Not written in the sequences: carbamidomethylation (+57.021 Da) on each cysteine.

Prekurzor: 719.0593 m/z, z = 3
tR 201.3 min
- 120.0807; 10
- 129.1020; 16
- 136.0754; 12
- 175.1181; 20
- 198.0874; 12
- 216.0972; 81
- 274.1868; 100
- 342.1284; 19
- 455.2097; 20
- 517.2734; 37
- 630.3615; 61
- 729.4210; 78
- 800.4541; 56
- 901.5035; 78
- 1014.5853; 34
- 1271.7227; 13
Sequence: NTTPDELLSAVLTAVLQDVR
Reliability: 0.99
Modifications: none | Molecular formula: C93H159N25O33 | Theoretical neutral mass: 2154.1532 Da | Explained intensity: 94% | Species: Mus musculus | Precursor neutral mass: 2154.156 Da | Stretches of unproven order: N1-T2, T3-L8, S9-V11, Q17-D18
Fragment assignments: 274.19: y2, 216.10: b2, 901.50: y8, 729.42: y6, 630.36: y5, 800.45: y7, 517.27: y4, 1014.59: y9, 175.12: y1, 455.21: int. PDEL, 342.13: int. PDE, 1271.72: y12, 198.09: b2-H2O

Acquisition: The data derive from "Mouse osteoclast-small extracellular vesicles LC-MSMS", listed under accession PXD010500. Species: Mus musculus. Sample details: strain: RAW264.7; material: small extracellular vesicles from maturing osteoclasts; treatment: RANKL 100 ng/mL and M-CSF 10 ng/mL; medium: alpha-MEM with 10% FBS; extract: 100,000 g pellet, tryptic digest. Digestion enzyme: trypsin. Recorded on Q Exactive.